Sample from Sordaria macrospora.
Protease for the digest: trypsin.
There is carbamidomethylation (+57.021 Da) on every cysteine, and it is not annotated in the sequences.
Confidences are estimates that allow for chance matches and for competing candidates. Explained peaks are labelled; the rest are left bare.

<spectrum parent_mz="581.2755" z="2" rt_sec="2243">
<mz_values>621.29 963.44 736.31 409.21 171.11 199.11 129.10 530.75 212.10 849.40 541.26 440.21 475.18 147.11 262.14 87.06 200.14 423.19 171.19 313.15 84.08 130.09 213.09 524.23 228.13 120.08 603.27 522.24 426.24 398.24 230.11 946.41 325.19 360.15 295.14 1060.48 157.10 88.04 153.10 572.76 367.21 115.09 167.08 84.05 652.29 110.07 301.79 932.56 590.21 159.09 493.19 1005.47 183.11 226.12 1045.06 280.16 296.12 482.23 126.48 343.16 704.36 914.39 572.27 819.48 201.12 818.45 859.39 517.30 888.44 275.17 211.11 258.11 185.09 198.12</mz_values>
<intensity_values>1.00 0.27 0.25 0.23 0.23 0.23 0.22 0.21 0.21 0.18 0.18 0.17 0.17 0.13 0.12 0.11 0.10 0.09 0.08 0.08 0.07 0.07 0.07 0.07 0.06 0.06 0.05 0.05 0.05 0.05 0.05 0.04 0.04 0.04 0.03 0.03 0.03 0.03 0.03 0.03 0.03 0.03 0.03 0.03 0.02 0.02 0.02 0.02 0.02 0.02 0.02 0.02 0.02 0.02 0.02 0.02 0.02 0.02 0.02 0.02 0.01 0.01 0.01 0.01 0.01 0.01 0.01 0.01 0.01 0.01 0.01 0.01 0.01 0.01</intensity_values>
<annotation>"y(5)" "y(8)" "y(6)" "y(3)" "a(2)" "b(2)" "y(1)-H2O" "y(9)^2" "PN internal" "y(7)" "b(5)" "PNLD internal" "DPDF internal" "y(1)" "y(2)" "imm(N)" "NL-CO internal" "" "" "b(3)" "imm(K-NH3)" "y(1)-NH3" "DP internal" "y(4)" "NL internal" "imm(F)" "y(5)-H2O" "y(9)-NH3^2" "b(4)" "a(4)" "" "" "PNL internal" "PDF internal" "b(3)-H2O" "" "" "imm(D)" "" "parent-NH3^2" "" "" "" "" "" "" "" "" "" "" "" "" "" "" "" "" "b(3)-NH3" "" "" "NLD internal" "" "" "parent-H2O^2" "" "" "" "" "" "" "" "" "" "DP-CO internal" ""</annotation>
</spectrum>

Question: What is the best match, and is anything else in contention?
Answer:
  TPNLDPDFDK (99%)

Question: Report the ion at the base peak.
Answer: m/z 621.29 is identified as y(5), representing the last 5 residues (PDFDK), charge 1+.

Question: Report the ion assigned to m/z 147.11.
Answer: mz=147.11; ion=y(1); description=the last residue (K), charge 1+